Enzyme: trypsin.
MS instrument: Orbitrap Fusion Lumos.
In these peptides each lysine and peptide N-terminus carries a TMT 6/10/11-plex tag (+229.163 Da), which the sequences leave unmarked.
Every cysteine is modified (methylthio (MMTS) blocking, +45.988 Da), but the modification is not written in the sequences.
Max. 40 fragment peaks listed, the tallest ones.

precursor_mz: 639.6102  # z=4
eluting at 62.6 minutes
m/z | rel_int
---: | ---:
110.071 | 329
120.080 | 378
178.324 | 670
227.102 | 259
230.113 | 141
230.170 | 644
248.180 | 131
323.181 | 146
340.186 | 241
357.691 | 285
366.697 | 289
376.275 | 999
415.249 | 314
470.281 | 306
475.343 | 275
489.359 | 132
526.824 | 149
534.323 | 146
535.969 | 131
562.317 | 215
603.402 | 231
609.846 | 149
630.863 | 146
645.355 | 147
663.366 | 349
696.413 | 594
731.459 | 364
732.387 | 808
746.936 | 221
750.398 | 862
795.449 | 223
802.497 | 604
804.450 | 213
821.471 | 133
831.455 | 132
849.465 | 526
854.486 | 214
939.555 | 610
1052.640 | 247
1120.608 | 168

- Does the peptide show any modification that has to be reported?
  No, nothing to report.

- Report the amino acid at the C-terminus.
  Lysine, symbol K.

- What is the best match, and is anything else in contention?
  ANFTSVVDTPEIIHAQQVK, probability 99%

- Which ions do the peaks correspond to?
  110.071 immonium H | 120.080 immonium F | 227.102 internal PE | 230.170 whole tag | 340.186 internal PEI | 376.275 y1 | 415.249 b2 | 470.281 y6++ | 475.343 y2 | 526.824 y7++ | 534.323 a3 | 562.317 b3 | 603.402 y3 | 645.355 b4-H2O | 663.366 b4 | 696.413 y10++ | 731.459 y4 | 732.387 b5-H2O | 746.936 y11++ | 750.398 b5 | 795.449 y12-H2O++ | 802.497 y5 | 804.450 y12++ | 821.471 a6 | 831.455 b6-H2O | 849.465 b6 | 939.555 y6 | 1052.640 y7